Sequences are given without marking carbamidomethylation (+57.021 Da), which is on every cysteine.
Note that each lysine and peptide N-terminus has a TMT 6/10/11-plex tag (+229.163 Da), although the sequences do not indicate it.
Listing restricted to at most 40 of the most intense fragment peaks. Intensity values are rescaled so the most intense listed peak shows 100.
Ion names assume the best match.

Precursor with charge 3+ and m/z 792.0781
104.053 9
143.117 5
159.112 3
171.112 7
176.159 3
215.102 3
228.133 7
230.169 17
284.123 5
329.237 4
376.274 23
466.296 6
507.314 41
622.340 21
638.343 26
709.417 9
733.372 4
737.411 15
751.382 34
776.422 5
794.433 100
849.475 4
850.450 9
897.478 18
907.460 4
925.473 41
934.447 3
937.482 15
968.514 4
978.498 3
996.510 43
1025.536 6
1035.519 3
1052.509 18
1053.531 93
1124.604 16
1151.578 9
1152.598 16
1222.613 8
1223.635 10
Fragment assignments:
y(1) +K: 376.274
y(2) +M: 507.314
y(3) +D: 622.340
y(4) +E: 751.382
y(5) +V: 850.450
y(6) +S: 937.482
y(7) +D: 1052.509
y(8) +V: 1151.578
y(9) +A: 1222.613
b(1) +V: 329.237
b(2) +H: 466.296
b(4) +GD: 638.343
b(5) +V: 737.411
b(6) +G: 794.433
b(7) +M: 925.473
b(8) +A: 996.510
b(9) +G: 1053.531
b(10) +V: 1152.598
b(11) +A: 1223.635
b(17)^2: 934.447
y(4)-H2O: 733.372
b(6)-H2O: 776.422
b(7)-H2O: 907.460
b(8)-H2O: 978.498
b(9)-H2O: 1035.519
a(5): 709.417
a(7): 897.478
a(8): 968.514
a(9): 1025.536
a(10): 1124.604
internal-VA-CO: 143.117
internal-VA: 171.112
internal-DV: 215.102
internal-AGV: 228.133
M immonium: 104.053
tag ion: 230.169
Proposed sequence: VHGDVGMAGVAVDSVEDMK
Confidence: very high, 99%
PTMs: only the fixed ones
Formula: C95[13C]8H170N24[15N]2O33S2
Calculated monoisotopic mass: 2373.2074 Da
Mass error: +2.1 ppm
Intensity explained: 98%
Bond coverage: 17 of 18
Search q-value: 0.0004
Source protein: methylmalonyl-CoA mutase (NEMVEDRAFT_v1g238314, A7RHJ6)
Neutral mass: 2373.212 Da
Stretches of unproven order: G3-D4

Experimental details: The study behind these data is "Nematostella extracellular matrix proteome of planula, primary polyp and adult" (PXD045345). The material is from Nematostella vectensis. Sample details: material: decellularized mesoglea (extracellular matrix). The peptides come from proteins digested with trypsin. Mass spectrometer: Q Exactive.